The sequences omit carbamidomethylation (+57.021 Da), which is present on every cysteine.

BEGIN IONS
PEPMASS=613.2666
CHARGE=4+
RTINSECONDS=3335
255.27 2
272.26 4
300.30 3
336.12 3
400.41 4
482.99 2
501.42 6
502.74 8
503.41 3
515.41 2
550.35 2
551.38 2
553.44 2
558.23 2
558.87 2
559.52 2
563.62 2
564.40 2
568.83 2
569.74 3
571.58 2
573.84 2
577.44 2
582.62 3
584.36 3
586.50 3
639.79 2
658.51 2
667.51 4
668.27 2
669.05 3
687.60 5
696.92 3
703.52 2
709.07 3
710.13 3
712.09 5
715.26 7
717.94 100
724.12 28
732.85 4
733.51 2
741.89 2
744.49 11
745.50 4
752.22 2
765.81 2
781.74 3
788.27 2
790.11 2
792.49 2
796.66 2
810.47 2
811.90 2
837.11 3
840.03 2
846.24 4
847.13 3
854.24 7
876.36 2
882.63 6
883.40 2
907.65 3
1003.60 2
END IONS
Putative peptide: WLPAEYEDGFSLPYGWTPGVK + a calcium ion in place of two protons (+37.947 Da) (site open)
P(correct): 90%
Protein: Myeloperoxidase (MPO, P05164); Protein positions: 198-218; Species: Homo sapiens; Precursor neutral mass: 2449.037 Da
Ion assignments: 272.26 [a2+]; 300.30 [b2+]; 400.41 [y4+]; 501.42 [y5+]; 502.74 [y9++]; 559.52 [y10++]; 687.60 [y6+]; 724.12 [b12++]; 744.49 [y7+]; 745.50 [y7+ M+1]; 907.65 [y8+]

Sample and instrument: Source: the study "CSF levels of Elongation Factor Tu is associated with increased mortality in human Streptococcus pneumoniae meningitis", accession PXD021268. The specimen is from Homo sapiens. Sample conditions: material: cerebrospinal fluid; clinical group: pneumococcal meningitis; time: hospital admission, before antibiotics. Digestion of the proteins employed trypsin. The peptide ions were fragmented by CID; the mass spectrometer was LTQ Orbitrap. Low-resolution MS/MS; allow 0.5 m/z on fragment masses.